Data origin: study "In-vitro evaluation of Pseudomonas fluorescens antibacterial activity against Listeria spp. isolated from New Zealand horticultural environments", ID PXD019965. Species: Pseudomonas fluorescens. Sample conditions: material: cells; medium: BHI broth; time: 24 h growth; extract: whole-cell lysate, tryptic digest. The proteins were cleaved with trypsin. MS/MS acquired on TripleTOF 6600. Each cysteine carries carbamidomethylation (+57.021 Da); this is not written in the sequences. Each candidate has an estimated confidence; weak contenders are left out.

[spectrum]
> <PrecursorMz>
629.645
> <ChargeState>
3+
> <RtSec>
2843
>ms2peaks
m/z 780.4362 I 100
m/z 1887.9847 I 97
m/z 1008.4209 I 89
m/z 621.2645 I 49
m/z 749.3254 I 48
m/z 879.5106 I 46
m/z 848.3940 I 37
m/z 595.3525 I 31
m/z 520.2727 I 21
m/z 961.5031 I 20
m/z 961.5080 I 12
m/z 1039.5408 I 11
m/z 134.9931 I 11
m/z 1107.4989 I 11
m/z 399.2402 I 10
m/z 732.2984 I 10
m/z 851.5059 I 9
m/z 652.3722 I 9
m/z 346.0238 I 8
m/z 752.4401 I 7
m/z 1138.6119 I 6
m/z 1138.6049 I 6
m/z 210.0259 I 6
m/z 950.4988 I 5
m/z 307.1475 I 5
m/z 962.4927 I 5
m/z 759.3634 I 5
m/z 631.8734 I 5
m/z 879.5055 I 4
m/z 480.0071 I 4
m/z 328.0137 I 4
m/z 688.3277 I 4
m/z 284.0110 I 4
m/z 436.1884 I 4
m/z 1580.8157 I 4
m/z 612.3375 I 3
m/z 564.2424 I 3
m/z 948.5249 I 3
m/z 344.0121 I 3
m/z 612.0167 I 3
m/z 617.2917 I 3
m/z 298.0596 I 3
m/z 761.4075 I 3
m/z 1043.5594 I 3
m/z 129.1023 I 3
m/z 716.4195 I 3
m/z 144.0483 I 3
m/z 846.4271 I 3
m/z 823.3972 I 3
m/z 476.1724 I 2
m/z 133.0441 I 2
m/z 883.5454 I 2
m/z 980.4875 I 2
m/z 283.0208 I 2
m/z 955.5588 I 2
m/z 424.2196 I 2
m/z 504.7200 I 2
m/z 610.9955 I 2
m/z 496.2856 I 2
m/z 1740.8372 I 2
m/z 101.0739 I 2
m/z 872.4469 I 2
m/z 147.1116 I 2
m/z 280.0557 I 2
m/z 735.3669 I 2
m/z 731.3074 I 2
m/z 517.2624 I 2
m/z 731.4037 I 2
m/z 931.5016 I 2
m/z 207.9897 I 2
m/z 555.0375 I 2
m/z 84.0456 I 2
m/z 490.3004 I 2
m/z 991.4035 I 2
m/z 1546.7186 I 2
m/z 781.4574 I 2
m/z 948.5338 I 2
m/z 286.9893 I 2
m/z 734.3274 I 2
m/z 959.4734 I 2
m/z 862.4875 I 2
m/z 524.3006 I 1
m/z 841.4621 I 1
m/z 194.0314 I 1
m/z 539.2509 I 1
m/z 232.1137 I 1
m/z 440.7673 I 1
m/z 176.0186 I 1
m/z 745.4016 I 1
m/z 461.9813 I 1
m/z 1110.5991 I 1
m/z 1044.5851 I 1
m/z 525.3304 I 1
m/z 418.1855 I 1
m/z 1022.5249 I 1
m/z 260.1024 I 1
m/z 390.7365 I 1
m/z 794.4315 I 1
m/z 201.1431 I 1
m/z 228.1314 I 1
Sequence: RLEPVGQVCVQGQECK, 50% or RIEPVGQVCVQGQECK, 50%
Precursor neutral mass: 1885.913 Da
Annotation for the first candidate:
- 84.0456: E-H2O immonium
- 129.1023: y1-H2O
- 133.0441: C(cam) immonium
- 147.1116: y1
- 307.1475: y2
- 399.2402: b3
- 436.1884: y3
- 496.2856: b4
- 504.7200: y8²⁺
- 520.2727: b9²⁺
- 564.2424: y4
- 595.3525: b5
- 621.2645: y5
- 652.3722: b6
- 731.3074: y6-H2O
- 732.2984: y6-NH3
- 749.3254: y6
- 752.4401: a7
- 780.4362: b7
- 848.3940: y7
- 851.5059: a8
- 862.4875: b8-NH3
- 879.5055: b8
- 991.4035: y8-NH3
- 1008.4209: y8
- 1022.5249: b9-NH3
- 1039.5408: b9
- 1107.4989: y9
- 1138.6049: b10
- 1580.8157: b14
- 1740.8372: b15